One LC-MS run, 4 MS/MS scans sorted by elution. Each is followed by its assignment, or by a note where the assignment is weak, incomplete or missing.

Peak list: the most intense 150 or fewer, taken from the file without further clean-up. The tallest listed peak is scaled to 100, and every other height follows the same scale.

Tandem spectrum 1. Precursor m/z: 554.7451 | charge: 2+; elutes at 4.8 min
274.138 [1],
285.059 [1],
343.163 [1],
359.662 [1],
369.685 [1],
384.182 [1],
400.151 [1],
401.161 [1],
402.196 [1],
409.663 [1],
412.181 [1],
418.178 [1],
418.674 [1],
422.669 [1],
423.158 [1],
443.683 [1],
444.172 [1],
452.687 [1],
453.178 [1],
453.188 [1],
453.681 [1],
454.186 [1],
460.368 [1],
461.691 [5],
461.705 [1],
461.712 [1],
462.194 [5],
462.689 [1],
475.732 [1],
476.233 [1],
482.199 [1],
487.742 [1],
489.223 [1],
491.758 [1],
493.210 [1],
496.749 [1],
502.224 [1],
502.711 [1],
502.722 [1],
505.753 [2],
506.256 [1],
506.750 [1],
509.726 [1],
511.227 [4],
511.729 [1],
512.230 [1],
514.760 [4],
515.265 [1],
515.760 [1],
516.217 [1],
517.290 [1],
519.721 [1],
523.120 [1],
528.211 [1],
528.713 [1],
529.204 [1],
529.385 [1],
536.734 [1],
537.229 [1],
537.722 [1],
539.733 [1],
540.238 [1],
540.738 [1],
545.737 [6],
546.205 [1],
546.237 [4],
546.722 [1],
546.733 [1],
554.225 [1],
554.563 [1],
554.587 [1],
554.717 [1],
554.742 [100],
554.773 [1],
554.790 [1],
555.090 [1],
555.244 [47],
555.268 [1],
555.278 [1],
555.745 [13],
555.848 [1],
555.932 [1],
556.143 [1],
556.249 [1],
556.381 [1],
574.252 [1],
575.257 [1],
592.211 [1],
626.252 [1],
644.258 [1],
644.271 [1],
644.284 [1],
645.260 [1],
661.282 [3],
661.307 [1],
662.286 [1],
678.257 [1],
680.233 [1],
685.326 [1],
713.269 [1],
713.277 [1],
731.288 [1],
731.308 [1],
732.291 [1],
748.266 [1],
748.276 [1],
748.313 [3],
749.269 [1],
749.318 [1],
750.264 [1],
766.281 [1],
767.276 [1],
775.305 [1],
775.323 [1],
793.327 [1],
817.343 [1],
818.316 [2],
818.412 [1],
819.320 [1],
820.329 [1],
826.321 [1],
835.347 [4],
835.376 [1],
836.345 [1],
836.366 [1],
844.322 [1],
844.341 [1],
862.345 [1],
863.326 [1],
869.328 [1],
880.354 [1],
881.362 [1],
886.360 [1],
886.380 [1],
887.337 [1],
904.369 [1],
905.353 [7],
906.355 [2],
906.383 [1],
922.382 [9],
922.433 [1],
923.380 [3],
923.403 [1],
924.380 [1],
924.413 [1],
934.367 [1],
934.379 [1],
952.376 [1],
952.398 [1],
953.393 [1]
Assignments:
mz,ion
574.252,y_3
661.282,y_4
748.313,y_5
835.347,y_6
418.178,y_6++
922.382,y_7
461.691,y_7++
511.227,y_8++
274.138,b_3
934.367,b_8
644.258,y_4-NH3
731.288,y_5-NH3
817.343,y_6-H2O
818.316,y_6-NH3
409.663,y_6-NH3++
904.369,y_7-H2O
905.353,y_7-NH3
452.687,y_7-H2O++
453.178,y_7-NH3++
502.224,y_8-H2O++
502.711,y_8-NH3++
343.163,b_4-H2O
505.753,precursor-H3PO4++
545.737,precursor-H2O++
554.742,precursor++
453.188,y_7-H2O++ 13C
453.681,y_7-NH3++ 13C
462.194,y_7++ 13C
502.722,y_8-H2O++ 13C
506.256,precursor-H3PO4++ 13C
511.729,y_8++ 13C
512.230,y_8++ 13C2
546.237,precursor-H2O++ 13C
546.733,precursor-H2O++ 13C2
575.257,y_3 13C
645.260,y_4-NH3 13C
662.286,y_4 13C
732.291,y_5-NH3 13C
749.318,y_5 13C
819.320,y_6-NH3 13C
820.329,y_6-NH3 13C2
836.345,y_6 13C
906.355,y_7-NH3 13C
923.380,y_7 13C
924.380,y_7 13C2
Top candidate: SVSSSSY(ph)RR [99%]
Backbone bonds with an ion: 7 of 8
Protein: Vimentin (VIM, P08670)
Protein positions: 5-13

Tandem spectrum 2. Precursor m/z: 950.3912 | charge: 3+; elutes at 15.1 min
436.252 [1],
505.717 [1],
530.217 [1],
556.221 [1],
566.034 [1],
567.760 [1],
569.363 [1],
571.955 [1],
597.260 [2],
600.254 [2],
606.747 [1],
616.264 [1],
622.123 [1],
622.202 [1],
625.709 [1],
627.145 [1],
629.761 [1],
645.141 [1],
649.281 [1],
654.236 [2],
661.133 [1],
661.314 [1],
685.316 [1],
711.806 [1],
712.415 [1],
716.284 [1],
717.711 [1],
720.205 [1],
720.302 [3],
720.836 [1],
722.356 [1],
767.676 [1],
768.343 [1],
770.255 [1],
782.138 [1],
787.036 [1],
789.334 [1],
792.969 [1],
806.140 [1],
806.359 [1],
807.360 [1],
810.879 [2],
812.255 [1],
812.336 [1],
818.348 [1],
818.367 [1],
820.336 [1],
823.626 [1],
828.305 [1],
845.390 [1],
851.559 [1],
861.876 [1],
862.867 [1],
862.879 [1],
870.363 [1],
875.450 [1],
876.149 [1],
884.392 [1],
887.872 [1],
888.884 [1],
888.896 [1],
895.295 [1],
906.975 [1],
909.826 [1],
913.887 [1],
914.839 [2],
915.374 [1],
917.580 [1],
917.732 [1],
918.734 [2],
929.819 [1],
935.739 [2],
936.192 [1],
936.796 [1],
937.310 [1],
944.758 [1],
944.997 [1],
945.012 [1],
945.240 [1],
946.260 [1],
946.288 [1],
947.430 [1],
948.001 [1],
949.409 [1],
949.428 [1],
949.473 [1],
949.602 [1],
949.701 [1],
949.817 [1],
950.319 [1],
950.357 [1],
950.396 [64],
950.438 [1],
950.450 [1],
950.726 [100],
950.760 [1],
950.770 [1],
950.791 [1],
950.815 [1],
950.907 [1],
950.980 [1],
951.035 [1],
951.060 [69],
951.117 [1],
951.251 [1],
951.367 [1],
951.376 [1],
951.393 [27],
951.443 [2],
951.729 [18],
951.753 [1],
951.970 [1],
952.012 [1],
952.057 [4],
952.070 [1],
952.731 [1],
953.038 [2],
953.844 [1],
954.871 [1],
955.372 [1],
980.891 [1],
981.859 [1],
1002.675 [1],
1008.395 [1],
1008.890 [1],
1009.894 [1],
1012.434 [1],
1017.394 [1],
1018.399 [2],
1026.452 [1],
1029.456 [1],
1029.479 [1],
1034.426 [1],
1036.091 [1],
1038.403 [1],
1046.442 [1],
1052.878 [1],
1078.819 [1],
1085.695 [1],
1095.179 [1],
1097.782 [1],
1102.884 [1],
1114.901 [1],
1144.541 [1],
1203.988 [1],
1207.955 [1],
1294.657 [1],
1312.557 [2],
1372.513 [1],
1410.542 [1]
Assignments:
mz,ion
661.314,y_5
828.305,y_6
1410.542,y_12
1203.988,y_21++
556.221,b_11++
606.747,b_12++
720.302,b_14++
861.876,b_17++
1029.456,y_9-H3PO4
1312.557,y_12-H3PO4
711.806,b_14-NH3++
917.732,precursor-H3PO4+++
Top candidate: RGGGDEESGEHTQVPADSPDS(ph)QEEQK [35%]; or RGGGDEESGEHTQVPADS(ph)PDSQEEQK [25%]

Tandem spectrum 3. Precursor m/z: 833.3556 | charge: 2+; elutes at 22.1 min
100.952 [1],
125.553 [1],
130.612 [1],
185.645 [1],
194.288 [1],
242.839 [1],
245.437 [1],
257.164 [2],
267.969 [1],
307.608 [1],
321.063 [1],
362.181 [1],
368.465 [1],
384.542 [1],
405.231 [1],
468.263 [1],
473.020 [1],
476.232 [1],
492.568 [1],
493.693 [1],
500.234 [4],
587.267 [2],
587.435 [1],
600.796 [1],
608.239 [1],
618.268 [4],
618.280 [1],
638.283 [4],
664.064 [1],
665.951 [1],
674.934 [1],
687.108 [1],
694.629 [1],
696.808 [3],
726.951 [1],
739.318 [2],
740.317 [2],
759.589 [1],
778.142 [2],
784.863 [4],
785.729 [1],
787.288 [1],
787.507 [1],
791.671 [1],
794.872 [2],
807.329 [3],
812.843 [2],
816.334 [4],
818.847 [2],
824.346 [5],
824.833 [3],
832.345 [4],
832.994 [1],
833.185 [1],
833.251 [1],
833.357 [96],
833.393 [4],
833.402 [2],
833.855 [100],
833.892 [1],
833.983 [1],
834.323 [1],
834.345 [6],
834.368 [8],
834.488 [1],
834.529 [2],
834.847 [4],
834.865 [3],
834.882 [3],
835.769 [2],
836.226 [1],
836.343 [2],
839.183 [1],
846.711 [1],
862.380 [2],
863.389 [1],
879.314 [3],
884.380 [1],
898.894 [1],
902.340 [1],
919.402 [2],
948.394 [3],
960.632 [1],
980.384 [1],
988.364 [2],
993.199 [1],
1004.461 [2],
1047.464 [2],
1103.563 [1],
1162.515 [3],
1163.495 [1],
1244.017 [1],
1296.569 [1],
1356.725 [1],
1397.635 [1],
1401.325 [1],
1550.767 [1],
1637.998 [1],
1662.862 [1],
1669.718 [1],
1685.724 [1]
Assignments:
mz,ion
618.268,y_4
1047.464,y_8
638.283,y_10++
739.318,y_12++
862.380,b_8
902.340,y_7-NH3
824.346,precursor-H2O++
824.833,precursor-NH3++
833.357,precursor++
833.855,precursor++ 13C
863.389,b_8 13C
Top candidate: STSDLDKDDASY(ph)LR [90%]
Backbone bonds with an ion: 5 of 13
Protein: Centrosomal protein of 192 kDa (CEP192, Q8TEP8)
Protein positions: 565-578

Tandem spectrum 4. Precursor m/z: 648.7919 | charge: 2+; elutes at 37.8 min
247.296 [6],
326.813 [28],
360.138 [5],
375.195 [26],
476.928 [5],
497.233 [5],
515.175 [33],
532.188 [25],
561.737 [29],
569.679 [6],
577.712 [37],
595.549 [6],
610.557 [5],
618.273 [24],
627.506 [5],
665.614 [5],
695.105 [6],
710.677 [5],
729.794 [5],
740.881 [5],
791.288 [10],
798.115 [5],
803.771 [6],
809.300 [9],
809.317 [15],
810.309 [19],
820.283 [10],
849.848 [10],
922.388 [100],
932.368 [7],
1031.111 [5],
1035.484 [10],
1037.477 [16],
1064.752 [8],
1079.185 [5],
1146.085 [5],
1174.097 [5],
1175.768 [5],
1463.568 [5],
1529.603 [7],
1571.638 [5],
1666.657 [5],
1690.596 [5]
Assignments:
mz,ion
532.188,y_3
809.300,y_5
922.388,y_6
1035.484,y_7
375.195,b_3
515.175,y_3-NH3
Top candidate: NFLINYY(ph)NR [95%]
Backbone bonds with an ion: 4 of 8
Protein: Sorting nexin-5 (SNX5, Q9Y5X3)
Protein positions: 214-222

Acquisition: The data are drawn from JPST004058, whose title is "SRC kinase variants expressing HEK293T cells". Organism: Homo sapiens. The sample: strain: HEK293T; material: cell lysate; extract: TiO2 phosphopeptide enrichment. Protease used: trypsin.